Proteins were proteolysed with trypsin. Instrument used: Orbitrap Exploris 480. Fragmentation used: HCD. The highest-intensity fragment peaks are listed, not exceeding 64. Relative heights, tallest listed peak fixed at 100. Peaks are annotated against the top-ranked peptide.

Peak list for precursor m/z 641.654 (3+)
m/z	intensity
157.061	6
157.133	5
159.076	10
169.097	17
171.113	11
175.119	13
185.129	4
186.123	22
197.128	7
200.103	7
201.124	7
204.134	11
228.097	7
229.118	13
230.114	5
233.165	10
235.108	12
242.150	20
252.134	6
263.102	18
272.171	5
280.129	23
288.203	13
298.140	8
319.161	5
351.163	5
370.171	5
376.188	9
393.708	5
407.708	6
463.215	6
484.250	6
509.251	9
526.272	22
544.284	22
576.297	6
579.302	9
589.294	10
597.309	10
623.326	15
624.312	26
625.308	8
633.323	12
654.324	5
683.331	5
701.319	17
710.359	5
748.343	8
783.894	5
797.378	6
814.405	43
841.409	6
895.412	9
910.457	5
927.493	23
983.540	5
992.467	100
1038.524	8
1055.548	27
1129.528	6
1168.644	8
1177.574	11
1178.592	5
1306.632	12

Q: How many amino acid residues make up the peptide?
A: A total of 16 residues.

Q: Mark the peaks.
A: 992.467 -> y8, 242.150 -> b3, 288.203 -> y2, 175.119 -> y1, 1306.632 -> y10, 633.323 -> y5, 1177.574 -> y9, 589.294 -> y9(2+), 895.412 -> y7, 376.188 -> int IDF, 579.302 -> b10-H2O(2+), 748.343 -> y6, 841.409 -> y13(2+), 783.894 -> y12(2+), 710.359 -> y11(2+)

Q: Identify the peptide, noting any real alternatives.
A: GAIDFIEK(cam)PFDESELR
Probability correct: 0.90
Close rivals: none

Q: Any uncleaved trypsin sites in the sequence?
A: Missed cleavages: none.